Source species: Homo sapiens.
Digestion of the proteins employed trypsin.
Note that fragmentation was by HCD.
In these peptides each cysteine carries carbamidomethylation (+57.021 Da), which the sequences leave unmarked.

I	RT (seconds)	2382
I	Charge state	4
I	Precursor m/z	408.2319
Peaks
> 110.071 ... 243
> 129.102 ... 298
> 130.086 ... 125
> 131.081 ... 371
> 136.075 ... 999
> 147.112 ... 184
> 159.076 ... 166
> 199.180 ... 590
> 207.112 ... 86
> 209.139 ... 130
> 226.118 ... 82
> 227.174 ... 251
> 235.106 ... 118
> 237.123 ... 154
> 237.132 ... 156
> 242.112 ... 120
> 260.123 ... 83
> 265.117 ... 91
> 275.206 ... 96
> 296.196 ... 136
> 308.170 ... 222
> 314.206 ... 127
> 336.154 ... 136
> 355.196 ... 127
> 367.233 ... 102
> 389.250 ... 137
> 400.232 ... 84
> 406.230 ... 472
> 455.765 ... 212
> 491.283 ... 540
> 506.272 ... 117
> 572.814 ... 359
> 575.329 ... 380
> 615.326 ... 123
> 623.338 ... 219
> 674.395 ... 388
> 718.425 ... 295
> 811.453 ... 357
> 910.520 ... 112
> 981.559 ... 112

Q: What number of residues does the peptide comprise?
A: The peptide is 14 residues long.

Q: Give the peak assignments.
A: y1 +K (147.112) | y2 +K (275.206) | y3 +N (389.250) | y4 +W (575.329) | y5 +V (674.395) | y6 +H (811.453) | y6++ (406.230) | y7 +V (910.520) | y7++ (455.765) | y8 +A (981.559) | y8++ (491.283) | y9++ +Y (572.814) | y10++ +T (623.338) | b2 +LL (227.174) | b3 +S (314.206) | y1-H2O (129.102) | y1-NH3 (130.086) | b3-H2O (296.196) | b4-H2O (367.233) | a2 (199.180) | int. SA-CO (131.081) | int. SA (159.076) | int. YA-CO (207.112) | int. VH-CO (209.139) | int. YA (235.106) | int. TY-CO (237.123) | int. VH (237.132) | int. SAT-H2O (242.112) | int. SAT (260.123) | int. TY (265.117) | int. AVH (308.170) | int. ATY (336.154) | immonium H (110.071) | immonium Y (136.075)

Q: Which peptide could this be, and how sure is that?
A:
  LLSATYAVHVWNKK, 99%

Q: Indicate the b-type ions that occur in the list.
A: b2 and b3.

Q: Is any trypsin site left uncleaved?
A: The enzyme failed to cut after K13, giving a count of 1.

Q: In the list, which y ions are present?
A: y1, y2, y3, y4, y5, y6, y7, y8, y9 and y10.